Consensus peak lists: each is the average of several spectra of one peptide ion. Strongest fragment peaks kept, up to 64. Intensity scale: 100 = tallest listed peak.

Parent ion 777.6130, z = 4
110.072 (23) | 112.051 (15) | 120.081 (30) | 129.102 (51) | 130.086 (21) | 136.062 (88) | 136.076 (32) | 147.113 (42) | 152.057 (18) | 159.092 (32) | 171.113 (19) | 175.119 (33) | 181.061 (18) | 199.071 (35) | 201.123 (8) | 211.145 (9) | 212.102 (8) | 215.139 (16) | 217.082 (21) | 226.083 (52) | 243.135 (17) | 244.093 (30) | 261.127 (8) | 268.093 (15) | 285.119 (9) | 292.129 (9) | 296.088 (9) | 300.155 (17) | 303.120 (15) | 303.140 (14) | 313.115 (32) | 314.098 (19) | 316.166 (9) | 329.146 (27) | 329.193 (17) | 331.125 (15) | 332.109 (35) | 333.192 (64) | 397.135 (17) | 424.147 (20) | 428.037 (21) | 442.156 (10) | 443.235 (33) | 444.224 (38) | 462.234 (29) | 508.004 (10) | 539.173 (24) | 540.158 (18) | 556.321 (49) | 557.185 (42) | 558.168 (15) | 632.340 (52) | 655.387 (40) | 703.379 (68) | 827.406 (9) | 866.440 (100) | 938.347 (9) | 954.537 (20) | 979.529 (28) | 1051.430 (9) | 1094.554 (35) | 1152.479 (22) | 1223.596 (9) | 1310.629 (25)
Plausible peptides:
  SHWSEQQQN[Deamidated]NDN[Deamidated]GSPTLEVDALVLNPGR (prob. 25%)
  SHWSEQQQNN[Deamidated]DN[Deamidated]GSPTLEVDALVLNPGR (prob. 25%)
  SHWSEQQQN[Deamidated]N[Deamidated]DNGSPTLEVDALVLNPGR (prob. 5%)
Assignments, assuming the first:
110.072: immonium H
159.092: immonium W
175.119: y1+
329.193: y3+
443.235: y4+
556.321: y5+
655.387: y6+
954.537: y9+

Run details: The biological material was derived from Escherichia coli. Fragmentation: HCD.